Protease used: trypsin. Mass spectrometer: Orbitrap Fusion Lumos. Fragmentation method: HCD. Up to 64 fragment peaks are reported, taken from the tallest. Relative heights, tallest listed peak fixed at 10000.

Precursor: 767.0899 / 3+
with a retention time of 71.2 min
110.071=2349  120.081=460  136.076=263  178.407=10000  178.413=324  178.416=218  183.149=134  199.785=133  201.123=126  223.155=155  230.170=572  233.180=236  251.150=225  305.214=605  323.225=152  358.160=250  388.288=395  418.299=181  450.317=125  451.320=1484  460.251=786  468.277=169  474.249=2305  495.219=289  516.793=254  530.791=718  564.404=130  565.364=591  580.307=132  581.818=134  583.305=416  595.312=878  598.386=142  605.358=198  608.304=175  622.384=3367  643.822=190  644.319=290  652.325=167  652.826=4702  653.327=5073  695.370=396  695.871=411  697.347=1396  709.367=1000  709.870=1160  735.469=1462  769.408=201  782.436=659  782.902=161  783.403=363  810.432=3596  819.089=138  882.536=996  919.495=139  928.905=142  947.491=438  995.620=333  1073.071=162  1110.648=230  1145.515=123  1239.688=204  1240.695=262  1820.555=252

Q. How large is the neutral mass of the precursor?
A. Neutral mass: 2298.248 Da; formula: (m/z − 1.00728) × 3.

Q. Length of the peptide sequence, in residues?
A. A total of 14 residues.

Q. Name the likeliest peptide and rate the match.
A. [+304.2071]-YDNLHLEDLFIGNK[+304.2071] - 99%

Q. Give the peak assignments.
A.
ion	m/z
imm H	110.071
imm F	120.081
imm Y	136.076
int LH-CO	223.155
int LH	251.150
intact tag	305.214
int LED	358.160
y1	451.320
b1	468.277
b5 2+	474.249
int HLED	495.219
b6 2+	530.791
y2	565.364
b2	583.305
b7 2+	595.312
y3-NH3	605.358
y3	622.384
b8-H2O 2+	643.822
b8-NH3 2+	644.319
b8 2+	652.826
b8 2+ M+1	653.327
b3	697.347
b9 2+	709.367
b9 2+ M+1	709.870
y4	735.469
a4	782.436
b10 2+	782.902
b4	810.432
y5	882.536
a5	919.495
b5	947.491
y6	995.620
y7	1110.648
y8	1239.688
y8 M+1	1240.695

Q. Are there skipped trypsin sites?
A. Missed sites: 0.

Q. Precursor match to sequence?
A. We calculate m/z 767.0908, so the error is -1.2 ppm.

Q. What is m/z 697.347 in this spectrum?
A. Ion: b3. m/z: 697.347. Corresponds to the first 3 residues (YDN), charge 1+.

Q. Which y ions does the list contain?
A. y1, y2, y3, y4, y5, y6, y7 and y8.